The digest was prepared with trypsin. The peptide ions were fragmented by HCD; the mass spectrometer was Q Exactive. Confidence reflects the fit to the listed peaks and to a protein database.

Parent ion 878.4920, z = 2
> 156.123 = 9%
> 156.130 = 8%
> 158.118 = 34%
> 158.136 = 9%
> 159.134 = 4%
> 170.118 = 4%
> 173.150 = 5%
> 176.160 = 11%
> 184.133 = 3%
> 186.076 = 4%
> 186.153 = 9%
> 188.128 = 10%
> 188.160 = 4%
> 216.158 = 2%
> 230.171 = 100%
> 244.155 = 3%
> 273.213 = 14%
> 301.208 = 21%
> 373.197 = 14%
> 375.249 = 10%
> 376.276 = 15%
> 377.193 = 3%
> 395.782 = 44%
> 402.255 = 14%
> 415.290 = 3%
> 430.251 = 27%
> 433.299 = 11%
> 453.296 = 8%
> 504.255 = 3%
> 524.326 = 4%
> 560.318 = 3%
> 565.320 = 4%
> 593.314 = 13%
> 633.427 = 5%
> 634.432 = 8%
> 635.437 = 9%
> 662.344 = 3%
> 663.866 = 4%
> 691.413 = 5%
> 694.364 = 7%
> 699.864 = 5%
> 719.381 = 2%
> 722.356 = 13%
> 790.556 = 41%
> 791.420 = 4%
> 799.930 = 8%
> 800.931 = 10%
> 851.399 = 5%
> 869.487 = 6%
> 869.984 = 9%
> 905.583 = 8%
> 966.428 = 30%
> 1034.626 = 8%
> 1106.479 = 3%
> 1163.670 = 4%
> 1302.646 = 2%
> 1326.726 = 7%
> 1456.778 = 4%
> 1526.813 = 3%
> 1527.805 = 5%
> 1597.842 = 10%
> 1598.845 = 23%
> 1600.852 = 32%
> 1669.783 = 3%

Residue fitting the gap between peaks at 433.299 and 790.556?
Difference 357.257, in line with lysine (K) with a TMT 6/10/11-plex tag (residue mass 357.258).

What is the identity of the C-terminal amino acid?
The residue is lysine (K).

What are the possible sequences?
(+229.16)-AEYEEDK(+229.16)GK(+229.16) 0.99

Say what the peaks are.
- y1, 376.28
- y2, 433.30
- y3, 790.56
- y4, 905.58
- y4 2+, 453.30
- y5, 1034.63
- y6, 1163.67
- y7, 1326.73
- y7 2+, 663.87
- b1, 301.21
- b2, 430.25
- b3, 593.31
- b4, 722.36
- b5, 851.40
- b6, 966.43
- b7 2+, 662.34
- y2-H2O, 415.29
- y8-H2O 2+, 719.38
- a1, 273.21
- a2, 402.26
- a3, 565.32
- a4, 694.36
- p-H2O 2+, 869.49
- p-NH3 2+, 869.98
- tag ion, 230.17

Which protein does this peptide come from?
Nebulin (Neb, A0A571BF58), residues 702 to 710.